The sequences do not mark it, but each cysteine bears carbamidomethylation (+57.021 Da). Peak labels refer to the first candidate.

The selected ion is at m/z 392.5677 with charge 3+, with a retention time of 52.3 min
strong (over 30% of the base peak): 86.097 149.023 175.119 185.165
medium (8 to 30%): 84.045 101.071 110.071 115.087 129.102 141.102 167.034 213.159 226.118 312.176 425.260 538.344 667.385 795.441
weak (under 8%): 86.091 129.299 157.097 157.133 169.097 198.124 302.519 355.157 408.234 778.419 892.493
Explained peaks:
m/z 86.097: immonium L/I
m/z 185.165: a2
m/z 175.119: y1
m/z 667.385: y5
m/z 226.118: internal PQ
m/z 141.102: internal AP-CO
m/z 795.441: y6
m/z 213.159: b2
m/z 84.045: immonium E-H2O
m/z 110.071: immonium H
m/z 312.176: y2
m/z 538.344: y4
m/z 425.260: y3
m/z 101.071: immonium Q
m/z 198.124: internal PQ-CO
m/z 355.157: internal PQE
m/z 169.097: internal AP
m/z 778.419: y6-NH3
m/z 408.234: y3-NH3
m/z 892.493: y7
Best candidate: VIAPQELLHR
Assignment confidence: 99%
Chemical formula: C53H90N16O14
Calculated monoisotopic mass: 1174.6822 Da
Backbone bonds with an ion: 8 of 9
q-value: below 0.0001
Order not shown by the fragments: V1-I2

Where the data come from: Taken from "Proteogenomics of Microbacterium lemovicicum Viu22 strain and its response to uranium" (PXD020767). Species of origin: Microbacterium sp. LEw-1055. Experimental condition: strain: Viu22. Digestion: trypsin. Data were collected on Q Exactive HF.